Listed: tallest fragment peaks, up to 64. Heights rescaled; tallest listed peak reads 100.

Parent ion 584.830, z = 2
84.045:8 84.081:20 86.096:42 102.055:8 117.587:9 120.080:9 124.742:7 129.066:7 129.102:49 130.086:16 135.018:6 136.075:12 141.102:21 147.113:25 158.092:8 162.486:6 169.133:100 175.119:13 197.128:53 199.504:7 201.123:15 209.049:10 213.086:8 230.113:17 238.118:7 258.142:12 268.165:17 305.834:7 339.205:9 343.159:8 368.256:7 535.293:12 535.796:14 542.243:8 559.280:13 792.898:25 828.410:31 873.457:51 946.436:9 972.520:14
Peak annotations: 147.113 y1 | 873.457 y8 | 972.520 y9 | 535.293 y10(2+) | 197.128 b2 | 129.102 y1-H2O | 130.086 y1-NH3 | 258.142 y2-H2O | 169.133 a2 | 268.165 int. PVA | 343.159 int. NVE | 84.045 imm E-H2O | 84.081 imm K-NH3 | 86.096 imm L/I | 102.055 imm E | 535.796 y10(2+) iso1
First choice: VPVAANVELEK (probable)
PTMs: none
Calculated monoisotopic mass: 1167.6499 Da
Share of listed intensity explained: 62%
Bond coverage: 4 of 10
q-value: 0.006
From protein: ATP-dependent zinc metalloprotease FtsH (ftsH, A0A0K2GB75)
Precursor neutral mass: 1167.645 Da
Residues whose order the peaks leave open: A4-E10

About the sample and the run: Sample from Nitrospira moscoviensis. Conditions of this sample: run type: fraction series; strain: M-1; genome: NZ_CP011801.1; material: cells; medium: NOB mineral salts medium with nitrite; setting: membrane bioreactor, steady state; extract: soluble protein fraction, high pH reversed-phase fractionated; fraction: high pH fraction 2. The proteins underwent trypsin digestion. The instrument used was Q Exactive.